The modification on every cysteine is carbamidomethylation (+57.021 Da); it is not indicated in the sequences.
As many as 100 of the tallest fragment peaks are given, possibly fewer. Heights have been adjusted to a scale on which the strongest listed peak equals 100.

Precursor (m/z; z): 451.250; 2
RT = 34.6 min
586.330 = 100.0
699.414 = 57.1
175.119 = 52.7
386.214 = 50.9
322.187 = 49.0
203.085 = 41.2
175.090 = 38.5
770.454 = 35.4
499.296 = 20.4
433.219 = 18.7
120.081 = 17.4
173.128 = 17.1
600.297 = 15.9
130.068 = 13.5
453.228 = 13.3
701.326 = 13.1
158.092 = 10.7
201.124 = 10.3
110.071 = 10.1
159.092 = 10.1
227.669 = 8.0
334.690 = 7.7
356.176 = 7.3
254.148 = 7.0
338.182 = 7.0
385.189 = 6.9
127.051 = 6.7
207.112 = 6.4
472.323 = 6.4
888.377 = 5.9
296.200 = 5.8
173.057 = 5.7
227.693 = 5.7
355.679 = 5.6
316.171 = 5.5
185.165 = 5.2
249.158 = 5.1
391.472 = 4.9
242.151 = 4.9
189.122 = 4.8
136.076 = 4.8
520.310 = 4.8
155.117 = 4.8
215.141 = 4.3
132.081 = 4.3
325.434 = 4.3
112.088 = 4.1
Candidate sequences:
#1 MAISIPNR - 99%
Mods: none | Elemental formula: C38H68N12O11S | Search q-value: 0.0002 | Protein match: Metalloreductase STEAP4 (STEAP4, Q687X5) | Residues: 238-245 | Species: Homo sapiens | Measured neutral mass: 900.485 Da
Marked peaks: 175.119 -> y1, 386.214 -> y3, 499.296 -> y4, 586.330 -> y5, 699.414 -> y6, 770.454 -> y7, 203.085 -> b2, 316.171 -> b3, 158.092 -> y1-NH3, 385.189 -> b4-H2O, 175.090 -> a2, 173.128 -> int(IS-CO), 201.124 -> int(IS), 112.088 -> imm R-NH3

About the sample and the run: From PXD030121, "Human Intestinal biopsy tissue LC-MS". Species of origin: Homo sapiens. Recorded for this sample: material: colon biopsy tissue; clinical group: severe ulcerative colitis; treatment: none (no infliximab history). Digestion of the proteins employed trypsin. The mass spectrometer used was Orbitrap Exploris 480, with HCD as the fragmentation method.